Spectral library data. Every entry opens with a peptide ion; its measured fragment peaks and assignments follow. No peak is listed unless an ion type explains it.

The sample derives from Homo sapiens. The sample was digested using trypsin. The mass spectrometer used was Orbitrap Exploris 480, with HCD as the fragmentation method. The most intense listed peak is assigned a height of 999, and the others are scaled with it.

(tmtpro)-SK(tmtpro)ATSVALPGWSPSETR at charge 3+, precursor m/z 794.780
-----
305.215: 999 "intact tag"
1016.480: 900 "y9"
175.119: 601 "y1"
627.388: 487 "b7²⁺"
591.871: 312 "b6²⁺"
676.325: 244 "y6"
919.430: 230 "y8"
276.167: 225 "y2"
1200.601: 224 "y11"
1129.567: 219 "y10"
542.338: 214 "b5²⁺"
589.293: 188 "y5"
572.268: 124 "y5-NH3"
159.091: 121 "immonium W"
1386.705: 118 "y13"
392.247: 112 "b1"
498.821: 106 "b4²⁺"
158.093: 99 "y1-NH3"
1487.754: 96 "y14"
112.087: 89 "immonium R-NH3"
1366.839: 87 "b8"
428.192: 79 "int. PGWS"
999.458: 79 "y9-NH3"
364.252: 74 "a1"
862.409: 73 "y7"
1299.669: 70 "y12"
1182.747: 66 "b6"
341.162: 64 "int. PGW"
-----
Assignment confidence: 99%

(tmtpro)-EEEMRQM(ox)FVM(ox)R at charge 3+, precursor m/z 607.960
-----
175.119: 999 "y1"
305.215: 574 "intact tag"
120.081: 277 "immonium F"
692.342: 272 "b3"
158.092: 252 "y1-NH3"
112.087: 246 "immonium R-NH3"
434.257: 165 "b1"
504.291: 133 "y4-CH4SO"
563.299: 128 "b2"
258.156: 118 "y2-CH4SO"
823.385: 105 "b4"
157.109: 98 "y1-H2O"
554.274: 80 "b6²⁺"
664.346: 69 "a3"
490.245: 65 "b5²⁺"
627.792: 51 "b7²⁺"
-----
Assignment confidence: 98%

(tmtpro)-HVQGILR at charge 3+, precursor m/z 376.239
-----
110.071: 999 "immonium H"
305.215: 760 "intact tag"
442.273: 620 "b1"
175.119: 567 "y1"
414.279: 365 "a1"
458.309: 350 "y4"
586.367: 283 "y5"
221.641: 226 "b1²⁺"
569.339: 199 "y5-NH3"
158.093: 156 "y1-NH3"
685.435: 135 "y6"
271.176: 134 "b2²⁺"
288.203: 104 "y2"
299.171: 100 "int. QGI"
112.087: 90 "immonium R-NH3"
541.341: 52 "b2"
401.288: 46 "y3"
285.156: 41 "int. VQG"
384.261: 28 "y3-NH3"
441.284: 25 "y4-NH3"
412.256: 24 "int. QGIL"
363.716: 24 "b4²⁺"
-----
Assignment confidence: 99%

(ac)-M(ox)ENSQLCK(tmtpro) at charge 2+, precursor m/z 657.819
-----
190.053: 999 "b1"
554.328: 719 "y2"
451.320: 633 "y1"
667.413: 421 "y3"
305.214: 369 "intact tag"
313.114: 264 "int. ENS-H2O"
778.445: 110 "y4-NH3"
255.098: 103 "b2-CH4SO"
162.058: 93 "a1"
520.170: 92 "b4"
331.125: 87 "int. ENS"
312.130: 82 "int. NSQ-H2O"
330.141: 75 "int. NSQ"
882.505: 59 "y5"
456.173: 55 "b4-CH4SO"
369.141: 55 "b3-CH4SO"
319.095: 53 "b2"
795.474: 49 "y4"
502.158: 39 "b4-H2O"
433.138: 32 "b3"
405.144: 21 "a3"
-----
Assignment confidence: 99%